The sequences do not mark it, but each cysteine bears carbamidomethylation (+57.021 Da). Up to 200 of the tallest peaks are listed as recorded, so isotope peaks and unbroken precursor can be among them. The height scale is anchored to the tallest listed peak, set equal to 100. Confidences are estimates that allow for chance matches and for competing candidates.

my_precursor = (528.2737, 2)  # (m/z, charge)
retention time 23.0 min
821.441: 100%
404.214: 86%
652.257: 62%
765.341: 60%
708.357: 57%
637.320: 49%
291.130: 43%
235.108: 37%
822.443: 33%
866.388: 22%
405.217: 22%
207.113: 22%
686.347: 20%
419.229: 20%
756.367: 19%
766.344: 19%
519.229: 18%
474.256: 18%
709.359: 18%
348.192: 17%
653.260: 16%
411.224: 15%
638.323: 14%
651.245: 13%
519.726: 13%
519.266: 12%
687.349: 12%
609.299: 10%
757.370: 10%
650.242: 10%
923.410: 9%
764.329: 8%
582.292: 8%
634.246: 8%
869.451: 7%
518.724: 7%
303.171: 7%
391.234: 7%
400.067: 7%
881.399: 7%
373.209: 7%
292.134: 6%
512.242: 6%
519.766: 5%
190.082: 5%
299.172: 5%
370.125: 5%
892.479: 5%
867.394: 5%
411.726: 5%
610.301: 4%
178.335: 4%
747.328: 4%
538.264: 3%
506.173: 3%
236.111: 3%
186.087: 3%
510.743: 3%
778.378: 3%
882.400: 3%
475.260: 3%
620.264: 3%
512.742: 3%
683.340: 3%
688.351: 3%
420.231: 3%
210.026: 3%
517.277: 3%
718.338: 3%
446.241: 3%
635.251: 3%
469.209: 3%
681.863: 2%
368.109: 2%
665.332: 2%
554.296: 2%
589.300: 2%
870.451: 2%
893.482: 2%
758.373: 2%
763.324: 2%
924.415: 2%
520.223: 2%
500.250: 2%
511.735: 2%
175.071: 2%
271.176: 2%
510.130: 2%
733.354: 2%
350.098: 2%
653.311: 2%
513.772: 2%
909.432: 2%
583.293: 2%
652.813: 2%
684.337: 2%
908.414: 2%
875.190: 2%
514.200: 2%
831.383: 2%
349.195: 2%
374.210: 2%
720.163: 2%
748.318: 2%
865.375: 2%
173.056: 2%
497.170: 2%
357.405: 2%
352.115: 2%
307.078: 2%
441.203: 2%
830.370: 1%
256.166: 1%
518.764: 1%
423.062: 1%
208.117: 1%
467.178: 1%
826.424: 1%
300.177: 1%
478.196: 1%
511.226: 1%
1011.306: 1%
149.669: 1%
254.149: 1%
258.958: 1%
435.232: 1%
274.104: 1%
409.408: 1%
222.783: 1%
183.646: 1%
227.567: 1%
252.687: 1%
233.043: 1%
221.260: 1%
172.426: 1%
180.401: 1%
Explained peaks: 373.21 y3, 474.26 y4, 637.32 y5, 708.36 y6, 821.44 y7, 411.22 y7^2+, 892.48 y8, 235.11 b2, 348.19 b3, 419.23 b4, 582.29 b5, 683.34 b6, 909.43 b8, 665.33 b6-H2O, 207.11 a2, 391.23 a4, 554.30 a5, 519.27 parent-H2O^2+, 256.17 int(ALA), 208.12 a2 13C, 236.11 b2 13C, 349.20 b3 13C, 374.21 y3 13C, 411.73 y7^2+ 13C, 420.23 b4 13C, 475.26 y4 13C, 519.77 parent-H2O^2+ 13C, 583.29 b5 13C, 638.32 y5 13C, 684.34 b6 13C, 709.36 y6 13C, 822.44 y7 13C, 893.48 y8 13C
Sequence: YALAYTPEK
Confidence: very strong
Runners-up: nothing close
Mods: none
Molecular formula: C50H74N10O15
Theoretical neutral mass: 1054.5335 Da
Precursor error: -0.6 ppm
Share of listed intensity explained: 41%
Backbone bonds with an ion: 7 of 8
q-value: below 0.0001
Protein: Coenzyme A disulfide reductase (cdr, Q99VC0)
Location: 58-66
Residues the ladder does not order: P7-E8

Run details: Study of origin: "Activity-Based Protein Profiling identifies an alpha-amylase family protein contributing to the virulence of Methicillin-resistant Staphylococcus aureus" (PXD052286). The specimen is from Staphylococcus aureus. Experimental condition: strain: USA300 JE2; material: cells; medium: tryptic soy agar with 100 mM MgCl2; time: 24 h growth; extract: streptavidin enrichment of probe-labelled proteins. Peptides were produced with trypsin as the protease. Fragmentation: CID; instrument: LTQ Orbitrap.